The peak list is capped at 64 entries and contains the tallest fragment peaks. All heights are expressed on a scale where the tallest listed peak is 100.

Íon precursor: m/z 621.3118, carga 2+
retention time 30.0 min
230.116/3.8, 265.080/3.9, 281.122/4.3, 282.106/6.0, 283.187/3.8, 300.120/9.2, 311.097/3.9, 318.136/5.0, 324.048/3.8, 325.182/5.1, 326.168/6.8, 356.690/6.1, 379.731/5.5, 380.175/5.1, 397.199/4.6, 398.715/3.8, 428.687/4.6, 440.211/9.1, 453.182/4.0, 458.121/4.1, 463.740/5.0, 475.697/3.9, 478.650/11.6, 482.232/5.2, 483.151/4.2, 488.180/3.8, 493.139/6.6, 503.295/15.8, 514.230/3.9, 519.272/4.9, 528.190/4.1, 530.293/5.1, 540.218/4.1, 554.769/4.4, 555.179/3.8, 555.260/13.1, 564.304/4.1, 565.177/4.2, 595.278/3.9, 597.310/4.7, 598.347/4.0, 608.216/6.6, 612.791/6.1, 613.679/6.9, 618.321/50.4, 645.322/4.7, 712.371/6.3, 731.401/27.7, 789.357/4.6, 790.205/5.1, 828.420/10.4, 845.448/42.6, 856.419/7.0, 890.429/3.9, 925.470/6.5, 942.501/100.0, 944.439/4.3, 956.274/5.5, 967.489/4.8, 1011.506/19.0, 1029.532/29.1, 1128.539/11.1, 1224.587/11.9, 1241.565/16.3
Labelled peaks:
mz,ion
503.295,y4
618.321,y5
731.401,y6
845.448,y7
942.501,y8
1029.532,y9
300.120,b3
828.420,y7-17
925.470,y8-17
282.106,b3-18
612.791,p-17^2
440.211,int(PNID)
Top hit: DPSPNIDTQVR
Estimated confidence: very high, 99%
Modified residues: none; Molecular formula: C51H84N16O20; Error: +3.4 ppm; Bonds covered: 6 of 10; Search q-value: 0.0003; Measured neutral mass: 1240.609 Da; Residues the ladder does not order: D1-P2, T8-R11

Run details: Protein cleavage by trypsin. The instrument was timsTOF Pro.